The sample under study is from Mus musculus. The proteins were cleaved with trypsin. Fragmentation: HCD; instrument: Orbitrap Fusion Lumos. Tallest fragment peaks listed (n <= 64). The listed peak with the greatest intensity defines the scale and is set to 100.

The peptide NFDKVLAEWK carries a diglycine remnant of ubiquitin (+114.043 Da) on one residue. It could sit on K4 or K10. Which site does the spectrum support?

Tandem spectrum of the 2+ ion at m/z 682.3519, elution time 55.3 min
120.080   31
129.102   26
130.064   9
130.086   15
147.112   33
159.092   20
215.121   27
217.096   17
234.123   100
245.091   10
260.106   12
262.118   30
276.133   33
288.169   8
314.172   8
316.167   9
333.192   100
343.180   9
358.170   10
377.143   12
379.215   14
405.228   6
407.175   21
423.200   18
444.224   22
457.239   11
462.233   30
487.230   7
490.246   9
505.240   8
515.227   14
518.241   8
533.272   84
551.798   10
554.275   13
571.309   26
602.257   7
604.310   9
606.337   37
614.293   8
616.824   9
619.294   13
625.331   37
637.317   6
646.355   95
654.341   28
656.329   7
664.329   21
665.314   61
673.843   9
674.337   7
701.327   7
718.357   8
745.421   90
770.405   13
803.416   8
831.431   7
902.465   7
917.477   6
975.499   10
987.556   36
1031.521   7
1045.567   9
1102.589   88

The answer is K4, corresponding to NFDK[+114.0429]VLAEWK. There is a fit between y2 at 333.192, y5 at 646.355 and y6 at 745.421 and K4, and none between y2 at 333.192, y5 at 646.355 and y6 at 745.421 and K10.

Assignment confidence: confident, 99%
Labelled peaks:
120.080: imm. F
129.102: y1-H2O
130.086: y1-NH3
147.112: y1
159.092: imm. W
234.123: a2
245.091: b2-NH3
262.118: b2
314.172: internal-LAE
316.167: y2-NH3
333.192: y2
358.170: internal-DK[+114.0429]
377.143: b3
444.224: y3-H2O
457.239: internal-DK[+114.0429]V
462.233: y3
505.240: internal-FDK[+114.0429]
533.272: y4
551.798: y8(2+)
602.257: b4-NH3
604.310: internal-FDK[+114.0429]V
616.824: y9-NH3(2+)
625.331: y9(2+)
646.355: y5
673.843: parent-NH3(2+)
701.327: b5-NH3
718.357: b5
745.421: y6
831.431: b6
902.465: b7
987.556: y7
1031.521: b8
1102.589: y8